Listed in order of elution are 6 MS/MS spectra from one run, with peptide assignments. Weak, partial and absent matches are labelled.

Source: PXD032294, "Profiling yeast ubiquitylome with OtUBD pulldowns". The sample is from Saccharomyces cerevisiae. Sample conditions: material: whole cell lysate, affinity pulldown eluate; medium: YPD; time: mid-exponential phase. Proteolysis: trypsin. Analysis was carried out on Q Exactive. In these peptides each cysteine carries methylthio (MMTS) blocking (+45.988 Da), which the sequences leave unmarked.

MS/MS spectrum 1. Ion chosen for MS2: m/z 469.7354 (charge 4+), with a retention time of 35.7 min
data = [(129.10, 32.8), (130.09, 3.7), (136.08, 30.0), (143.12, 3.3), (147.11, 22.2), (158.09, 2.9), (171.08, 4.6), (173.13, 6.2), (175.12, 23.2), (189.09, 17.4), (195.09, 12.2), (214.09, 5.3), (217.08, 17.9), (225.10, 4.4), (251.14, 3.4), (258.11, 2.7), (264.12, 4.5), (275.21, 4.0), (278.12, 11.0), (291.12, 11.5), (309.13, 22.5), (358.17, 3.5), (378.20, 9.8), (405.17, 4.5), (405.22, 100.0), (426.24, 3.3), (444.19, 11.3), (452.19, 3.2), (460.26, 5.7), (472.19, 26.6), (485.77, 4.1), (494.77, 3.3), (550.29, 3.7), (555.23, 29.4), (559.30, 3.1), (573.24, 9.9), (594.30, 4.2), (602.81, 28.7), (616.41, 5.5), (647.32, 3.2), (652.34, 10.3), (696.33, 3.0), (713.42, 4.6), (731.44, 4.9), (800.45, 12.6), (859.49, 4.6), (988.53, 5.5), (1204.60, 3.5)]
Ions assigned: y1+ +K at 147.11, y2+ +K at 275.21, y4+ +K[GG]V at 616.41, y5+ +D at 731.44, y6+ +Q at 859.49, y7+ +E at 988.53, y7++ at 494.77, y9+ +SE at 1204.60, y9++ at 602.81, y10++ +V at 652.34, b2+ +HG at 195.09, b3+ +N at 309.13, b4+ +Y at 472.19, b5+ +T at 573.24, y1-H2O+ at 129.10, y1-NH3+ at 130.09, y5-H2O+ at 713.42, y7-H2O++ at 485.77, y8-H2O++ at 550.29, b3-H2O+ at 291.12, b5-H2O+ at 555.23, b5-H2O++ at 278.12, a4+ at 444.19, internal SE-CO at 189.09, internal SE at 217.08, internal EQ at 258.11, internal DK[GG] at 358.17, imm Y at 136.08
Possible sequences:
* HGNYTVSEEQDK[GG]VKK | leaning, 80%
* HGNYTVSEEQDKVK[GG]K | doubtful, 5%
These differ only in where the modification sits.

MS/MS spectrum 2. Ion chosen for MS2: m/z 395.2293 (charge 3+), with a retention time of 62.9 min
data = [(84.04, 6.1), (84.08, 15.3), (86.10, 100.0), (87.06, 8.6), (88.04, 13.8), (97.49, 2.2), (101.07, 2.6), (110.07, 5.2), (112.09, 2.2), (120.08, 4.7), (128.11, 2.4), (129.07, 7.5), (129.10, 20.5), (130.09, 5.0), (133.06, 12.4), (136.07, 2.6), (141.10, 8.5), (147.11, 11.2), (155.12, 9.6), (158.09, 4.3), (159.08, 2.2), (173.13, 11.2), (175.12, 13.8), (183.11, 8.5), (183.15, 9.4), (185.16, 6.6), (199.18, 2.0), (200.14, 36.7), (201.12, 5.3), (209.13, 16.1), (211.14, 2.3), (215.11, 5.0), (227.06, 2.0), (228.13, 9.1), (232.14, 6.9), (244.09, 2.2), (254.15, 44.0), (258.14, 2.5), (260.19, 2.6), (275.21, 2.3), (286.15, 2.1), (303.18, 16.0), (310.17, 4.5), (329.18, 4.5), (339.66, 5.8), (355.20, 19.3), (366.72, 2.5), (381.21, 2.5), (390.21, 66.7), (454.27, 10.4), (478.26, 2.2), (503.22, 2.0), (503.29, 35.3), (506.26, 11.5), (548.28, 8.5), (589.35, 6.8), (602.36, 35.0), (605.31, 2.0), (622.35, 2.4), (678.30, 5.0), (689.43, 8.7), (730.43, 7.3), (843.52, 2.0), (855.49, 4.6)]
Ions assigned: y1+ +K at 147.11, y2+ +I at 260.19, y4+ +QN[Deamidated] at 503.29, y5+ +V at 602.36, y7+ +RP at 855.49, b3+ +NTL at 329.18, y1-H2O+ at 129.10, y1-NH3+ at 130.09, a1+ at 87.06, imm Q-NH3 at 84.04, imm K-NH3 at 84.08, imm L/I at 86.10, imm Q at 101.07, imm R-NH3 at 112.09
Possible sequences:
* NTLRPVQN[Deamidated]IK | doubtful, 25%
* NTLRPVQ[Deamidated]NIK | doubtful, 25%
These differ only in where the modification sits.

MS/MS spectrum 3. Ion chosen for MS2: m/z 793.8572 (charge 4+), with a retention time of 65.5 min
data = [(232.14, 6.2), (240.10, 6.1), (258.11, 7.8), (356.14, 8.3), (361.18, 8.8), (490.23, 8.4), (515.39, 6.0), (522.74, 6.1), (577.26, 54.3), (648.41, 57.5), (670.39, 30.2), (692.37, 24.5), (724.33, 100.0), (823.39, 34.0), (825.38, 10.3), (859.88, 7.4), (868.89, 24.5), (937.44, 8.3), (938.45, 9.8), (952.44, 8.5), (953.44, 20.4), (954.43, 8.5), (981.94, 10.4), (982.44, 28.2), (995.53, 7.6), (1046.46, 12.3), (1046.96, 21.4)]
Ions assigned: y2+ +GR at 232.14, y3+ +E at 361.18, y4+ +E at 490.23, y5+ +S at 577.26, y6+ +F at 724.33, y7+ +V at 823.39, y8+ +E at 952.44, b15++ at 825.38, b16++ +S at 868.89, b18++ +PE at 981.94, b19++ +E at 1046.46, b9-NH3+ at 982.44, b16-H2O++ at 859.88, internal EQ-H2O at 240.10, internal EQ at 258.11, internal PEE at 356.14, y8+ isotope at 953.44, b19++ isotope at 1046.96
Possible sequences:
* TTSSHEEKVPSHEEASPEEQEVFSEEGR as its M+1 isotope | fairly confident, 90%
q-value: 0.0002 | Order taken from the database: T1-A15, P17-E18, G27-R28

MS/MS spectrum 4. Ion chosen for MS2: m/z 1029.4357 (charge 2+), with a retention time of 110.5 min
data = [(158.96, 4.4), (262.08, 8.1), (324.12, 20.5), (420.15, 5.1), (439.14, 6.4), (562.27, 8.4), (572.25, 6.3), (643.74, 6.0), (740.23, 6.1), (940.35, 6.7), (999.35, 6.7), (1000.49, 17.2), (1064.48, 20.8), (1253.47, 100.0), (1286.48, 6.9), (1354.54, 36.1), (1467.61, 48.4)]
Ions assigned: y2+ +CR at 324.12, y3+ +D at 439.14, y6+ +GED at 740.23, y8+ +SL at 940.35, y11+ +PSE at 1253.47, y12+ +T at 1354.54, y13+ +L at 1467.61, b4+ at 420.15, b6-H2O+ at 572.25, internal NM[Oxidation] at 262.08
Possible sequences:
* GTNM[Oxidation]GILTPSESLGEDDCR as its M+1 isotope | fairly confident, 90%
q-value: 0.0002 | Order taken from the database: G1-M4, G5-I6, P9-E11, S12-L13, G14-D16, C18-R19

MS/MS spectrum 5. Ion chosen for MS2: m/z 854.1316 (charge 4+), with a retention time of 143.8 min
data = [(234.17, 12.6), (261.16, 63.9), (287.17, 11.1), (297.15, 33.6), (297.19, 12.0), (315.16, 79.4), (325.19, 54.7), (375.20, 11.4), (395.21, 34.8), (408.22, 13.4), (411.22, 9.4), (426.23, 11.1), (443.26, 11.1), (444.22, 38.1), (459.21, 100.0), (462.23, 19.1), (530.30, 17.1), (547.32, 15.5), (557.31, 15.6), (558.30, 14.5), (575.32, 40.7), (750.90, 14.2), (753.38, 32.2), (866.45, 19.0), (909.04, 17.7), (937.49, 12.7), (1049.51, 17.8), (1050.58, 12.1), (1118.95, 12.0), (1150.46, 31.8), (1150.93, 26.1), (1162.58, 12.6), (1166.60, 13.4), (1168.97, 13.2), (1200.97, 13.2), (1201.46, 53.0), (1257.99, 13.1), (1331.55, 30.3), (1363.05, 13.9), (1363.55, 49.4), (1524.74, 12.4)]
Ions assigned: y3+ +HM[Oxidation]R at 459.21, y19++ at 1150.93, y20++ +T at 1201.46, y21++ +L at 1257.99, y23++ +PN at 1363.55, b2+ +FL at 261.16, b3+ +N at 375.20, b4+ +S at 462.23, b5+ +L at 575.32, y3-CH4SO+ at 395.21, y23-CH4SO++ at 1331.55, b4-H2O+ at 444.22, b5-H2O+ at 557.31, b5-NH3+ at 558.30, a5+ at 547.32, internal LNS-H2O at 297.15, internal LNS at 315.16, internal IPN at 325.19, internal PNLT at 426.23
Possible sequences:
* FLNSLIPNLTSSSTEADREEEEN[Deamidated]CLDHM[Oxidation]R | tentative, 55%
* FLNSLIPNLTSSSTEADREEEENCLDHM[Oxidation]R as its M+1 isotope | doubtful, 20%
* FLNSLIPN[Deamidated]LTSSSTEADREEEENCLDHM[Oxidation]R | doubtful, 15%
The 1 Da shift has two readings: isotope or deamidation.

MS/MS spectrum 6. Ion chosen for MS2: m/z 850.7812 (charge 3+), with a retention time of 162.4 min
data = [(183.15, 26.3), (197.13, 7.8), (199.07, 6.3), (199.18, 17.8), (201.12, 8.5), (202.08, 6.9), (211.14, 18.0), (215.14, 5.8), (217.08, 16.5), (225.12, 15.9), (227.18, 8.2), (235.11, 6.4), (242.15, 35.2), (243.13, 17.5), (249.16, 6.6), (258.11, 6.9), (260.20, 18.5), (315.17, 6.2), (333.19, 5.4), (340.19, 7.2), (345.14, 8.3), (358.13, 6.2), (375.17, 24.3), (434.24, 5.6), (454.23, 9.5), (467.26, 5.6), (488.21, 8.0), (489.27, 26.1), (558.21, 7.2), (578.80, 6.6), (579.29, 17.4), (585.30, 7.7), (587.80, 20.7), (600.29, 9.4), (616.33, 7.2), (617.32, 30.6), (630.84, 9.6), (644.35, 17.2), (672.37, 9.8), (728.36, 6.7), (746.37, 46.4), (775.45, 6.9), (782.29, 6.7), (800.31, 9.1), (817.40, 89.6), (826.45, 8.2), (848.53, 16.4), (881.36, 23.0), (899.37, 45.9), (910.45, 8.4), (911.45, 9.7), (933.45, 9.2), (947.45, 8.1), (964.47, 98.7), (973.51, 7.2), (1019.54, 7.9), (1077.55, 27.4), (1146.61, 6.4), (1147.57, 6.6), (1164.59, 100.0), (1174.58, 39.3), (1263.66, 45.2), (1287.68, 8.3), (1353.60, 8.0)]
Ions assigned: nothing assigned
Possible sequences: no reliable match